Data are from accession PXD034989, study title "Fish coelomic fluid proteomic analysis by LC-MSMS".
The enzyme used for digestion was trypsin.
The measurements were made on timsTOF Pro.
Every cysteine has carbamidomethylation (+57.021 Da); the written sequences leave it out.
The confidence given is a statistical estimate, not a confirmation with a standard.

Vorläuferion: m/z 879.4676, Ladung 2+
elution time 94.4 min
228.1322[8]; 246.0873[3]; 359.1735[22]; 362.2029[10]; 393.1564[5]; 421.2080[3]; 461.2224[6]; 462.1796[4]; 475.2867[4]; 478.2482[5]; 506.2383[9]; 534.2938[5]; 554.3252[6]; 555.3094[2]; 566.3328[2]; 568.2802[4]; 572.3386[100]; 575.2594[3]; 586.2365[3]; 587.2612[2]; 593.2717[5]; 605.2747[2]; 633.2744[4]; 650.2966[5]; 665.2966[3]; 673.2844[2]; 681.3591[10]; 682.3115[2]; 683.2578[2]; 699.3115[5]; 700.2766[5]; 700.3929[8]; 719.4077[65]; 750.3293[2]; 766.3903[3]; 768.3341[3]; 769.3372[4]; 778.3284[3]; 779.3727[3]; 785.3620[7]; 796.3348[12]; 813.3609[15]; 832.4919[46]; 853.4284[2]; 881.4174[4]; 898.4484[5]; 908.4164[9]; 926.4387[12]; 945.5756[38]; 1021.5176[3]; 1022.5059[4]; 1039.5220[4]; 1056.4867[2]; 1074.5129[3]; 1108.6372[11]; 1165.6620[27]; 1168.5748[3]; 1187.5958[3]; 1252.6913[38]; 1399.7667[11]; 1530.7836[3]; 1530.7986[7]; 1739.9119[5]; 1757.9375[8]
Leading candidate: INMFSGYLLFPINTK
Chance of being right: 0.99
Could also be: n/a
Mods: none; Molecular formula: C84H128N18O21S; Precursor error: -0.9 ppm; Backbone bonds with an ion: 11 of 14; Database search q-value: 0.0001; Source protein: Cerebellin-2-like (LOC115175087, A0A674AK44); Neutral mass: 1756.921 Da; Order taken from the database: I1-N2, N13-K15
Peak identities:
572.34  y5
719.41  y6
832.49  y7
945.58  y8
1252.69  y11
1165.66  y10
359.17  b3
813.36  b7
926.44  b8
796.33  b7-NH3
1108.64  y9
1399.77  y12
362.20  y3
506.24  b4
228.13  b2
1757.94  precursor
785.36  a7
1530.80  y13
554.33  y5-H2O
478.25  a4
593.27  b5
393.16  int NMF
650.30  b6
898.45  a8
633.27  b6-NH3
1022.51  b9-NH3
475.29  y4
1039.52  b9
1168.57  b10-H2O
575.26  b5-H2O
1021.52  b9-H2O
421.21  int SGYL
555.31  y5-NH3